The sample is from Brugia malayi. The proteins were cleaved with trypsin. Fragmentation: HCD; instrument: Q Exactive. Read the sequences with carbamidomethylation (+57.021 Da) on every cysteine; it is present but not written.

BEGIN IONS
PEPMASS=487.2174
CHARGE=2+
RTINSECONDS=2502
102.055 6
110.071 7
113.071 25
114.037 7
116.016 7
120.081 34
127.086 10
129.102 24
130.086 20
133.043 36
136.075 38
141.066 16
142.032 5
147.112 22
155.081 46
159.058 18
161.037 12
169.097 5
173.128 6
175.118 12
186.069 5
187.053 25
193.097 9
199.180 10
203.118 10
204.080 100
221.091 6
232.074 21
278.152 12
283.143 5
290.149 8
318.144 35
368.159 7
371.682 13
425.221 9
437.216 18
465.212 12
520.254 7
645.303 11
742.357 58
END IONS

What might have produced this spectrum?
CAPGYFMK
How sure: 99%
Alternative assignments: none close

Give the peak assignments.
* 120.081 = imm(F)
* 127.086 = int PG-CO
* 129.102 = y1-H2O
* 130.086 = y1-NH3
* 133.043 = a1
* 136.075 = imm(Y)
* 147.112 = y1
* 155.081 = int PG
* 169.097 = int AP
* 193.097 = int GY-CO
* 204.080 = a2
* 221.091 = int GY
* 232.074 = b2
* 278.152 = y2
* 318.144 = int PGY
* 368.159 = int GYF
* 371.682 = y6²⁺
* 425.221 = y3
* 465.212 = int PGYF
* 645.303 = y5
* 742.357 = y6

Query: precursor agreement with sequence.
That is an error of +0.5 ppm, since the calculated m/z is 487.2171.

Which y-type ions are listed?
y1, y2, y3, y5 and y6.

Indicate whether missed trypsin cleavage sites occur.
Missed sites: 0.